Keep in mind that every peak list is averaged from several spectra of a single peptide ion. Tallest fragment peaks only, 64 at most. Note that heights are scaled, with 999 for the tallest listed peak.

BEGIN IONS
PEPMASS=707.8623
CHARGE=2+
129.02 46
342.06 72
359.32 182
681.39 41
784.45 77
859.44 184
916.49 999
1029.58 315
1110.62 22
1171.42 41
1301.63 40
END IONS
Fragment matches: y8 859.44 | y9 +G 916.49 | y10 +L 1029.58 | y13 +GNT 1301.63 | b12 1171.42 | y1-H2O 129.02
Candidate peptides:
1) LGNTLGSDGENLPK (confidence 90%)
Modified residues: none; Formula: C59H99N17O23; Monoisotopic mass: 1413.7100 Da; Bonds covered: 5 of 13; Protein match: Type I restriction enzyme EcoKI methylase subunit (hsdM, P08957); Position in protein: 246-259; Species: Escherichia coli; Residues the ladder does not order: G2-T4, S7-L12, P13-K14

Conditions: The sample was taken from Escherichia coli. Fragment ions were generated by HCD. Expect fragment mass errors of up to 0.5 m/z.